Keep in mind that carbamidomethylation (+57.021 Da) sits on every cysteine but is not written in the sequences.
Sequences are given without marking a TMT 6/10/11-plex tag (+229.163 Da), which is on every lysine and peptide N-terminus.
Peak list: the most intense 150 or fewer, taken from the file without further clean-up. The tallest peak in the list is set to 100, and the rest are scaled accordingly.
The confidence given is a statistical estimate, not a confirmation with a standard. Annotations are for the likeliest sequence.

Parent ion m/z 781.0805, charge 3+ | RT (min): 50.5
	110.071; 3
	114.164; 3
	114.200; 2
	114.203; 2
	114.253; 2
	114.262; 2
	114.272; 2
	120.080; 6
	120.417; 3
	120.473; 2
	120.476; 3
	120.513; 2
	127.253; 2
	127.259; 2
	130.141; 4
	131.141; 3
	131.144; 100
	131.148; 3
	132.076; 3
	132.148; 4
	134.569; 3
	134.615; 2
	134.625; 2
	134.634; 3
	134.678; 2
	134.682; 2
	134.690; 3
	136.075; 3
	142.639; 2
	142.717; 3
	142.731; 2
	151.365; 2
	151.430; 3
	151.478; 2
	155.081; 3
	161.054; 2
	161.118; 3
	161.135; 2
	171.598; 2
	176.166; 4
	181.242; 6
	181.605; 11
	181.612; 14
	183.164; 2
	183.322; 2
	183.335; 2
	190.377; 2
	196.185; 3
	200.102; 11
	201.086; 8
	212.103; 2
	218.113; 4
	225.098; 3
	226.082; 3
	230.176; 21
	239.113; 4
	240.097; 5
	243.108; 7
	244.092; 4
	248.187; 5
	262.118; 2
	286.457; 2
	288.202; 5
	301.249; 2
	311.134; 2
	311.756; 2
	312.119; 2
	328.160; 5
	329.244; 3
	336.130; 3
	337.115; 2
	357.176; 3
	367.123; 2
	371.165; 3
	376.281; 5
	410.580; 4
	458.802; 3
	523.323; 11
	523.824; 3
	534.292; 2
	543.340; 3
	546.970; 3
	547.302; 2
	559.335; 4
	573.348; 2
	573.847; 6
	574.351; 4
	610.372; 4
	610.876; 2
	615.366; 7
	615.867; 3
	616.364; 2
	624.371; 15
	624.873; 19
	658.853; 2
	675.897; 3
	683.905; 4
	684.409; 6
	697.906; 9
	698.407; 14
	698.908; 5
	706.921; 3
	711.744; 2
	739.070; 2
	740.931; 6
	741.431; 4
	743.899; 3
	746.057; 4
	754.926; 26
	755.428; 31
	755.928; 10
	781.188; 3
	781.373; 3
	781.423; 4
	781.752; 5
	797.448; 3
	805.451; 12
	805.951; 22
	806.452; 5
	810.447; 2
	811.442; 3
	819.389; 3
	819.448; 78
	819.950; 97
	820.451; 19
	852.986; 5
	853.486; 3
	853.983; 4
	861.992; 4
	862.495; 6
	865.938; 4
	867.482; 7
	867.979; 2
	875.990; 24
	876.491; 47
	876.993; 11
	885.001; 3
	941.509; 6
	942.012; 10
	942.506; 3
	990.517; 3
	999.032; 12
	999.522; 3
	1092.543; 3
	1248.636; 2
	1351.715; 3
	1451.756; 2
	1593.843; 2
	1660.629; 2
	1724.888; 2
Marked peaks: y2 +QA at 218.113, b1 +V at 329.244, b3 +TE at 559.335, b4²⁺ +K at 458.802, b5²⁺ +E at 523.323, b6²⁺ +T at 573.847, b7²⁺ +T at 624.371, b8²⁺ +F at 697.906, b9²⁺ +N at 754.926, b10²⁺ +E at 819.448, b11²⁺ +L at 875.990, b12²⁺ +M at 941.509, y2-H2O at 200.102, y2-NH3 at 201.086, b7-H2O²⁺ at 615.366, b10-H2O²⁺ at 810.447, b11-NH3²⁺ at 867.482, a1 at 301.249, immonium F at 120.080, reporter ion at 130.141, reporter ion at 131.141, reporter ion at 131.144, reporter ion at 131.148, reporter ion 13C at 132.148, b5²⁺ 13C at 523.824, b6²⁺ 13C at 574.351, b7-H2O²⁺ 13C at 615.867, b7-H2O²⁺ 13C2 at 616.364, b7²⁺ 13C at 624.873, b8²⁺ 13C at 698.407, b8²⁺ 13C2 at 698.908, b9²⁺ 13C at 755.428, b9²⁺ 13C2 at 755.928, b10²⁺ 13C at 819.950, b10²⁺ 13C2 at 820.451, b11-NH3²⁺ 13C at 867.979, b11²⁺ 13C at 876.491, b11²⁺ 13C2 at 876.993, b12²⁺ 13C at 942.012, b12²⁺ 13C2 at 942.506
Ranking:
#1 VTEKETTFNELMNQQA | firm, 99%
Mods: only the fixed ones | Calculated mass: 2340.2037 Da | Explained intensity: 60% | Backbone bonds with an ion: 12 of 15 | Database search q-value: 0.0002 | Neutral mass: 2340.220 Da

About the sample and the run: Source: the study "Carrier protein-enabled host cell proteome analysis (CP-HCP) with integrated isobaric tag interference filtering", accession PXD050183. Sample organism: Escherichia coli. Conditions of this sample: strain: DH5-alpha; material: cell lysate digest; medium: LB broth. Digest: trypsin. Mass spectrometer: Orbitrap Fusion. Fragmentation method: HCD.